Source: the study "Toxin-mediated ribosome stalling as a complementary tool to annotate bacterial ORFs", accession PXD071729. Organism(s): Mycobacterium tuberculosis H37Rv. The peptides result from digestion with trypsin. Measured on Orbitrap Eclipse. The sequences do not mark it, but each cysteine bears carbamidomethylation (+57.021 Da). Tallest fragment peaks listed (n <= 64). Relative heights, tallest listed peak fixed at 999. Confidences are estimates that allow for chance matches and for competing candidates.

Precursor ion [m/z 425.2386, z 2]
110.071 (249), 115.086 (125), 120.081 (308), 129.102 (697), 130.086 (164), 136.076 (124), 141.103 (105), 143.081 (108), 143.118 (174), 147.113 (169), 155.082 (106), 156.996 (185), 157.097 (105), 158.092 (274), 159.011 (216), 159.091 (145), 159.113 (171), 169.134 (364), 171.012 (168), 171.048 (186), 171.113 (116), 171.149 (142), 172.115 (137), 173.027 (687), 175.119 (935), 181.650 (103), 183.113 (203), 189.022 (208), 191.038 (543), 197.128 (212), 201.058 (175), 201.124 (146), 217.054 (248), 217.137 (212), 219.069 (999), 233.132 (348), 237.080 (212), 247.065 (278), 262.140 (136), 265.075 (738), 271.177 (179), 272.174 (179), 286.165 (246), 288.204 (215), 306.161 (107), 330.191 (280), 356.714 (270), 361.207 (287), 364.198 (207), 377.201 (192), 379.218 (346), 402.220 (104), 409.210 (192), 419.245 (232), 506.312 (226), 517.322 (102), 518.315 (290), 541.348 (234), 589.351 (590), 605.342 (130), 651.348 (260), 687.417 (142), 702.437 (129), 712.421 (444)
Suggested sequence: M(+15.99)LAVMLR
Confidence: confident
Other candidates: -
Calculated mass: 848.4612 Da; Backbone bonds with an ion: 6 of 6; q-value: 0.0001; Source protein: Uncharacterized HTH-type transcriptional regulator Rv0472c (Rv0472c, P9WMD9); Neutral mass: 848.463 Da; Residues whose order the peaks leave open: none
Annotation: 158.092 is y1-NH3 | 175.119 is y1 | 197.128 is b2-CH4SO | 233.132 is a2 | 271.177 is y2-NH3 | 288.204 is y2 | 402.220 is y3-NH3 | 419.245 is y3 | 518.315 is y4 | 589.351 is y5 | 702.437 is y6